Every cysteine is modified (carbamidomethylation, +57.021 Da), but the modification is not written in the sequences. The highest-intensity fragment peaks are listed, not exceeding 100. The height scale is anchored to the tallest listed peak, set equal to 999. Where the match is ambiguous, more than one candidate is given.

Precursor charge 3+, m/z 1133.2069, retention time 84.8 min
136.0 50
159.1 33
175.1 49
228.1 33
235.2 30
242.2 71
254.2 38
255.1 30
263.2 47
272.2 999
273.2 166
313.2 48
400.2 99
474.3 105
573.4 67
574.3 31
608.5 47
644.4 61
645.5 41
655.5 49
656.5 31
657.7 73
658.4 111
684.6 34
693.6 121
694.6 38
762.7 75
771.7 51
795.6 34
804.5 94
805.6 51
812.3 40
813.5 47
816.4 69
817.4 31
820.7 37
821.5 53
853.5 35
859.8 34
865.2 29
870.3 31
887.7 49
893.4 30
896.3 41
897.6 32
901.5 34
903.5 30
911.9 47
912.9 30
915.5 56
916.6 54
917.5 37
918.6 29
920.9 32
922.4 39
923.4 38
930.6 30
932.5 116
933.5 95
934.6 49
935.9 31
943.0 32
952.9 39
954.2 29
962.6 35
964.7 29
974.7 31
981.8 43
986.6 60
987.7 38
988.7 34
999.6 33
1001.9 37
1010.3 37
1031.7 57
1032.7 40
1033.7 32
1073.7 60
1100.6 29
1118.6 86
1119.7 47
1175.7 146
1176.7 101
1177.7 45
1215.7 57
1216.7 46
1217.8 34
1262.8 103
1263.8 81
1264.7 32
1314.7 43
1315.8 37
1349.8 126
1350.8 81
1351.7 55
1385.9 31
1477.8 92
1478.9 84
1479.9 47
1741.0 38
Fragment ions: 175.1 (y1), 272.2 (y2), 474.3 (y4), 573.4 (y5), 644.4 (y6), 804.5 (y7), 932.5 (y8), 1031.7 (y9), 1118.6 (y10), 1175.7 (y11), 1262.8 (y12), 1349.8 (y13), 1477.8 (y14), 242.2 (b2), 313.2 (b3), 400.2 (b4), 655.5 (b7), 813.5 (b9), 999.6 (b10), 1215.7 (b12), 1314.7 (b13), 1385.9 (b14), 693.6 (b14^2+), 915.5 (y8-NH3), 795.6 (b9-H2O), 159.1 (imm W), 574.3 (y5 iso1), 805.6 (y7 iso1), 1032.7 (y9 iso1), 1119.7 (y10 iso1), 1176.7 (y11 iso1), 1216.7 (b12 iso1), 1263.8 (y12 iso1), 1315.8 (b13 iso1), 1350.8 (y13 iso1), 1478.9 (y14 iso1)
First choice: LQASPSAGTWTDVASSVYVQSSGSVQCAVSDPR
Reliability: 0.99
PTMs: only the fixed ones; Theoretical neutral mass: 3396.5892 Da; Error: +2.8 ppm; Intensity explained: 55%; Bond coverage: 22 of 32; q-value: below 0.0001; From protein: NUP210 Ig-like domain-containing protein (TGME49_297745, S8GJZ6); Location: 3247-3279; Residues the ladder does not order: L1-Q2, P5-A7, G8-T9, T11-D12, S15-V19, S30-D31

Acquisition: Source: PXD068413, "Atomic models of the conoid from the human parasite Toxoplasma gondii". The specimen is from Toxoplasma gondii. Cryo-EM structures of the Toxoplasma gondii conoid complexes were determined and conoid proteins identified. Proteomics of isolated conoid preparations (gel-separated, pooled sections) supported protein identification; a single run is deposited. The digestion used trypsin. Measured on Orbitrap Eclipse. Fragments were measured at unit resolution, so match them within 0.5 m/z.